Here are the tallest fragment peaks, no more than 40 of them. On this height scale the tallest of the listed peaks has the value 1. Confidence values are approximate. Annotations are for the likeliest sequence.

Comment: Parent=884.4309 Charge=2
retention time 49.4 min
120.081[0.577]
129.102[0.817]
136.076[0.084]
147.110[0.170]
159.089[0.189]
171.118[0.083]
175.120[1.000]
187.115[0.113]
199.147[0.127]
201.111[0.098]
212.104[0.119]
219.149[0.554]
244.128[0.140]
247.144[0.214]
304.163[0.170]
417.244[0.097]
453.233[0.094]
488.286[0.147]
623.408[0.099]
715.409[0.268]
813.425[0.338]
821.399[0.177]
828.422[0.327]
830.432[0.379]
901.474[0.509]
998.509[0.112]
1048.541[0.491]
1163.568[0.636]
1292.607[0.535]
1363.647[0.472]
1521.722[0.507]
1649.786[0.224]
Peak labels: 175.12: y1, 417.24: y3, 488.29: y4, 715.41: y6, 830.43: y7, 901.47: y8, 1048.54: y9, 1163.57: y10, 1292.61: y11, 1363.65: y12, 1521.72: y14, 247.14: b2, 304.16: b3, 219.15: a2, 120.08: F immonium
Putative peptide: FVGTAEDFADNLALER
P(correct): 99%
PTMs: none; Precursor error: -0.2 ppm; Share of listed intensity explained: 66%; Bond coverage: 12 of 15; Observed mass: 1766.847 Da; Residues the ladder does not order: F1-V2, N11-L12, L14-E15

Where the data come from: The proteins had been digested by trypsin.